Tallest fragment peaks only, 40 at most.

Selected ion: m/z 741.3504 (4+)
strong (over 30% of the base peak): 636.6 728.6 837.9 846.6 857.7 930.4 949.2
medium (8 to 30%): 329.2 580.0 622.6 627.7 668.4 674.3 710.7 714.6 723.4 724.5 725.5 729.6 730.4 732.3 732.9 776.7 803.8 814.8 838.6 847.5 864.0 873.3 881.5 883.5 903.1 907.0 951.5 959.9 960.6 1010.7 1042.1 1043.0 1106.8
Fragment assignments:
846.6	y(14) 2+
903.1	y(15) 2+ +I
959.9	y(16) 2+ +N
1010.7	y(17) 2+ +T
674.3	y(17) 3+
580.0	b(10) 2+
883.5	b(15) 2+
949.2	b(16) 2+ +M
1042.1	b(18) 2+ +GE
1106.8	b(19) 2+ +E
776.7	b(20) 3+ +D
857.7	b(22) 3+ +NE
930.4	b(24) 3+ +AM(+15.99)
636.6	b(11) 2+ or y(5)
Proposed peptide: IDMNKEIVTNIPLHFMGEEDNEAM(+15.99)R
Probability: 60%
Alternative assignments: IDMNKEIVTNIPLHFM(+15.99)GEEDNEAMR [40%]

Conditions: The study's record names Bathymodiolus thermophilus and Bathymodiolus azoricus. Recorded for this sample: material: gill tissue. Protease: trypsin. MS2 resolution: low (0.5 m/z tolerance).